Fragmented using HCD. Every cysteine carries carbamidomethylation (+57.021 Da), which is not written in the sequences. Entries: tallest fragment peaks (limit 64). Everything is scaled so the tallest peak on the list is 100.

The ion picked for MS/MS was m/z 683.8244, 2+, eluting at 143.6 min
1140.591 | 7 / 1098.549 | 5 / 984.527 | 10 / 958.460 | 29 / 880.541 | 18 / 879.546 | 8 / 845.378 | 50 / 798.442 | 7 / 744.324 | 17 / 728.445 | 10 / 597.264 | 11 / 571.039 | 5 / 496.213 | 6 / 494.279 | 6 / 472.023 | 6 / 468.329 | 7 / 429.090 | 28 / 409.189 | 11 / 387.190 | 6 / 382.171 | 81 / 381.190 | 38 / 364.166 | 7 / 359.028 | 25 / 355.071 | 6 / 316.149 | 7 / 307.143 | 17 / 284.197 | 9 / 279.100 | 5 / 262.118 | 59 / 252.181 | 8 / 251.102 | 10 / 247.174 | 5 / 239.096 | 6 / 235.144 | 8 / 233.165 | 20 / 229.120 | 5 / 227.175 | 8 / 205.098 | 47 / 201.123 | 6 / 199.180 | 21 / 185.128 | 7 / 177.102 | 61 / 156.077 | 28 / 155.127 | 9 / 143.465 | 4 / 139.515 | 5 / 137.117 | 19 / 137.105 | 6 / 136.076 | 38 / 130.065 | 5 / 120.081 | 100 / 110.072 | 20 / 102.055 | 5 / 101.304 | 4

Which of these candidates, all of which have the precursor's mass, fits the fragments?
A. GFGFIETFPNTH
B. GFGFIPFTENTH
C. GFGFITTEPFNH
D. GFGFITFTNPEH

Selected: D, GFGFITFTNPEH. Count the b and y ions that match: 6 for A, 6 for B, 7 for C and 10 for D.

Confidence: almost certain, 99%
Interpreted peaks: 102.055 (E immonium), 110.072 (H immonium), 120.081 (F immonium), 156.077 (y1), 177.102 (a2), 205.098 (b2), 262.118 (b3), 364.166 (y3-18), 381.190 (a4), 382.171 (y3), 409.189 (b4), 496.213 (y4), 597.264 (y5), 744.324 (y6), 845.378 (y7), 958.460 (y8)